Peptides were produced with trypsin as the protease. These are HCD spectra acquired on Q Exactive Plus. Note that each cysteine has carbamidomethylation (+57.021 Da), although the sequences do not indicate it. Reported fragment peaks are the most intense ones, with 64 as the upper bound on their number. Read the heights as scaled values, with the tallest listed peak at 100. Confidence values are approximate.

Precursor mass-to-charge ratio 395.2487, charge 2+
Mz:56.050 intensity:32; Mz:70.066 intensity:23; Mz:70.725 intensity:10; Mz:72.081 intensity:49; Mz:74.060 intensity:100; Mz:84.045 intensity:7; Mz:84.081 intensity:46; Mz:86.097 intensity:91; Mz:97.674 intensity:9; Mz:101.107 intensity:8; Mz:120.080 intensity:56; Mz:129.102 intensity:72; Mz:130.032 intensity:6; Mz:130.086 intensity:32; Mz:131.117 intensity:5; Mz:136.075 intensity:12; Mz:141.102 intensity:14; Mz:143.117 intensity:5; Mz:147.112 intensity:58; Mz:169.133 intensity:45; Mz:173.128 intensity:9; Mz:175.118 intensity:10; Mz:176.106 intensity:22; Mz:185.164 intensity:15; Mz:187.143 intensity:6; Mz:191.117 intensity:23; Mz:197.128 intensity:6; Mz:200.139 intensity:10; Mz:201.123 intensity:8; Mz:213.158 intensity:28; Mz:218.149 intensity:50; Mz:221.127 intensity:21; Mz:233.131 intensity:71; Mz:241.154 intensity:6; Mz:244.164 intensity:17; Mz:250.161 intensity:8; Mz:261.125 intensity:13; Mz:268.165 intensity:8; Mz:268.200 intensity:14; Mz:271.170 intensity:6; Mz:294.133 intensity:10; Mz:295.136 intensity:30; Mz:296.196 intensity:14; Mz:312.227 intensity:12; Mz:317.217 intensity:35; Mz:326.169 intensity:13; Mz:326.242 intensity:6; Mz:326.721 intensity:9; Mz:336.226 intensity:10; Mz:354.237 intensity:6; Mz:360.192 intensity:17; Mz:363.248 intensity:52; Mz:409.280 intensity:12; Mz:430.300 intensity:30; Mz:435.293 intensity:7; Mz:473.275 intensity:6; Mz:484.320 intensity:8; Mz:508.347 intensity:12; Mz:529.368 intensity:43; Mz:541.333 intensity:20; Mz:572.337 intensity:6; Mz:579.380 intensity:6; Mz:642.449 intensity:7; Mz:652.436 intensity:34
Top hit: M[Oxidation]IVIVAK
Certainty: almost certain
Calculated mass: 788.4830 Da
Precursor error: -0.2 ppm
Intensity explained: 53%
Observed mass: 788.483 Da
Residues the ladder does not order: none
Peak labels: immonium V 72.08, immonium K-NH3 84.08, immonium L/I 86.10, immonium K 101.11, y1-H2O 129.10, y1-NH3 130.09, y1 147.11, b2-CH4SO 197.13, y2-H2O 200.14, y2-NH3 201.12, y2 218.15, a2 233.13, b2 261.13, b3-CH4SO 296.20, internal VIV 312.23, y3 317.22, internal IVI 326.24, b3 360.19, prec-CH4SO++ 363.25, b4-CH4SO 409.28, y4 430.30, b4 473.28, b5-CH4SO 508.35, y5 529.37, b6-CH4SO 579.38, y6 642.45